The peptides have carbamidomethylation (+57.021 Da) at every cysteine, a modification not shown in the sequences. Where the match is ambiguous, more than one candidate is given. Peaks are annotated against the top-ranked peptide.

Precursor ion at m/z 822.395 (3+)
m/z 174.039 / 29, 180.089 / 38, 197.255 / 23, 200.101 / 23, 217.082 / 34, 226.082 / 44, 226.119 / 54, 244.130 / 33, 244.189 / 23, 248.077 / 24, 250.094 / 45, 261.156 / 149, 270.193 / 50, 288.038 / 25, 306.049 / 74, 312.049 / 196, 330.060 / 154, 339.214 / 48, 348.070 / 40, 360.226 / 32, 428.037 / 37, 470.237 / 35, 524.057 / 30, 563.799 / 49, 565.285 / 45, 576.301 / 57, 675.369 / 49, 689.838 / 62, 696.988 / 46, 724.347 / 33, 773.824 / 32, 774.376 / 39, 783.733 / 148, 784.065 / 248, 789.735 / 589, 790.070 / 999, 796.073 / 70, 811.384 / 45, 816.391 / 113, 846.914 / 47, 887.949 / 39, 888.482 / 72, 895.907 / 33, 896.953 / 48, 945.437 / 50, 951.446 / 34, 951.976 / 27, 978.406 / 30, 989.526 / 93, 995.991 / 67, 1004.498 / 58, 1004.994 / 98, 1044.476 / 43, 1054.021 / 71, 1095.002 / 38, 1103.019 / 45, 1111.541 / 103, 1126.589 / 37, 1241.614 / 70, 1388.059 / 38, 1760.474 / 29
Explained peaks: 261.156: y2 +NK, 360.226: y3 +V, 576.301: y5 +SE, 675.369: y6 +V, 888.482: y8 +NV, 989.526: y9 +T, 1126.589: y10 +H, 563.799: y10^2+, 1241.614: y11 +D, 270.193: b2 +RL, 565.285: b4 +S[Phospho]K, 895.907: b15^2+, 945.437: b16^2+ +V, 1103.019: b19^2+ +SEV, 244.130: y2-NH3, 339.214: b3-H3PO4, 689.838: b12-H3PO4^2+, 846.914: b15-H3PO4^2+, 1004.498: b18-H3PO4^2+, 1044.476: b18-H2O^2+, 1054.021: b19-H3PO4^2+, 789.735: p-H3PO4^3+, 816.391: p-H2O^3+, 790.070: p-H3PO4^3+ 13C, 1004.994: b18-H3PO4^2+ 13C
Suggested sequence: RLS[Phospho]KTSVQEDDHTNVVSEVNK [0.85] / RLSKTS[Phospho]VQEDDHTNVVSEVNK [0.05]
The doubt is over which residue is modified.
Mods: phosphorylation on S3; Formula: C98H166N31O41P; Monoisotopic mass: 2464.1595 Da; Bonds covered: 10 of 20

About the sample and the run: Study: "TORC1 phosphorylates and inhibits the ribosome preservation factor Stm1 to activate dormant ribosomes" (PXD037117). Organisms in this study: Saccharomyces cerevisiae and Homo sapiens. Experimental condition: extract: phosphopeptides (Fe(III)-IMAC enrichment). Data acquired on Orbitrap Fusion Lumos.